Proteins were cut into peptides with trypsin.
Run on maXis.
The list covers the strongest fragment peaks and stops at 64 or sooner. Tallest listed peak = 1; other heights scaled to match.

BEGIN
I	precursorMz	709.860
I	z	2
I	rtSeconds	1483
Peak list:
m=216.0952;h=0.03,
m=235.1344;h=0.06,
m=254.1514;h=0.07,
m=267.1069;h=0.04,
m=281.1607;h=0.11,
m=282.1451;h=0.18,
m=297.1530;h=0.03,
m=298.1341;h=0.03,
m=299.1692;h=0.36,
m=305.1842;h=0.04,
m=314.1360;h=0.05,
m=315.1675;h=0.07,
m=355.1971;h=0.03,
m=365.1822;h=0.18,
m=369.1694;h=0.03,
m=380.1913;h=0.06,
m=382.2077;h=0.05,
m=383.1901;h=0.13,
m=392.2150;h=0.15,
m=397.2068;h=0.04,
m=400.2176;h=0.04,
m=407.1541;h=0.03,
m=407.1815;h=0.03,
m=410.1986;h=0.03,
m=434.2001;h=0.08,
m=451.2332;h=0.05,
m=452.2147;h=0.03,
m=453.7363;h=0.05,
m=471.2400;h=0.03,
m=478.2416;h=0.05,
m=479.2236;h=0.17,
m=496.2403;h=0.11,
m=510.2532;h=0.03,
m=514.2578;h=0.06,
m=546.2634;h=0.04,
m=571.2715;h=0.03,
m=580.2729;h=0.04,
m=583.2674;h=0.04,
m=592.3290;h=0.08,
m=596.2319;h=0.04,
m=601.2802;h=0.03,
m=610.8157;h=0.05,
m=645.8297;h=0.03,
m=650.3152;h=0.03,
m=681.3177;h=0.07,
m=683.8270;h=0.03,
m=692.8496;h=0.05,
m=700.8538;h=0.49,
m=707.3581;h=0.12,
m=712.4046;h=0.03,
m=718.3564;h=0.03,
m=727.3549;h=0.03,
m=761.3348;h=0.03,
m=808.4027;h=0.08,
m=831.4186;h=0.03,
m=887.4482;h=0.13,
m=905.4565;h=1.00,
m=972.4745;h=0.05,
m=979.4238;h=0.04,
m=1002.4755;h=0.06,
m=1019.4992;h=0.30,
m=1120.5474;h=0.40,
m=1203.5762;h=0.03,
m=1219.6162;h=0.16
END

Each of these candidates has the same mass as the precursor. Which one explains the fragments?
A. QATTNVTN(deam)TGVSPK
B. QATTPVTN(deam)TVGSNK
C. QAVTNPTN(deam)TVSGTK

Candidate C. Count of matched b and y ions: 2 for A, 2 for B and 14 for C.

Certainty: 99%
Peaks accounted for: 305.1842 [y3], 392.2150 [y4], 592.3290 [y6], 707.3581 [y7], 808.4027 [y8], 905.4565 [y9], 1019.4992 [y10], 510.2532 [y10(2+)], 1120.5474 [y11], 1219.6162 [y12], 645.8297 [y13(2+)], 299.1692 [b3], 400.2176 [b4], 514.2578 [b5], 887.4482 [y9-H2O], 1002.4755 [y10-NH3], 281.1607 [b3-H2O], 282.1451 [b3-NH3], 382.2077 [b4-H2O], 383.1901 [b4-NH3], 700.8538 [prec-H2O(2+)], 297.1530 [int. VTN-H2O], 314.1360 [int. PTN(deam)], 315.1675 [int. VTN], 601.2802 [int. PTN(deam)TVS]